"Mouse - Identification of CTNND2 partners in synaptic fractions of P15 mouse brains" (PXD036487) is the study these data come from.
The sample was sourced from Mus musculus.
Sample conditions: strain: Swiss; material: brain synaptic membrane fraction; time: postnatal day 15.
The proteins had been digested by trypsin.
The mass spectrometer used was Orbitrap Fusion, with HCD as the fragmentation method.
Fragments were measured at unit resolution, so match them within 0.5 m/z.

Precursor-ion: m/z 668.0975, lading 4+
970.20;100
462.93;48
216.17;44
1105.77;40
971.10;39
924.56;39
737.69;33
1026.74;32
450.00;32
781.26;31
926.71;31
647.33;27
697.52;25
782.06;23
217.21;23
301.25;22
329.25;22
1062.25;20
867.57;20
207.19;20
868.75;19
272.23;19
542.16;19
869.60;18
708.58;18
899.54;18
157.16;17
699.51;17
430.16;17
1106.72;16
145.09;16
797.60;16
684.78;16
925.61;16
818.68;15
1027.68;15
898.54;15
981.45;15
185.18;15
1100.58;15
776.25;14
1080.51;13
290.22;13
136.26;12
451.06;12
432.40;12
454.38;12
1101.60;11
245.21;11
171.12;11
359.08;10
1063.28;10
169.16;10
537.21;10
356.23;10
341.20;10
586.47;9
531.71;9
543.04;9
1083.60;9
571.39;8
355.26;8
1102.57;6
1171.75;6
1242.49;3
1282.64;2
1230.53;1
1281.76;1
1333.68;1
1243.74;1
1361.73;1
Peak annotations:
145.09	b2+
216.17	b3+
329.25	b4+
647.33	y17+++
697.52	y6+ or y12++
708.58	y19+++
737.69	y20+++
781.26	b15++ or y21+++
818.68	y14++
867.57	y8+
926.71	y16++
970.20	y17++
1026.74	y18++
1062.25	y19++
1105.77	y20++
Assignment: SGAIMSALSDTEIQREIGISNALHR, probability 99%
Theoretical neutral mass: 2668.3603 Da
Precursor error: +0.2 ppm
Share of listed intensity explained: 38%
Backbone bonds with an ion: 10 of 24
Protein's organism: Mus musculus
Observed mass: 2668.361 Da
Order not fixed by the main ion series: S1-G2, D10-T11, E12-I17, G18-R25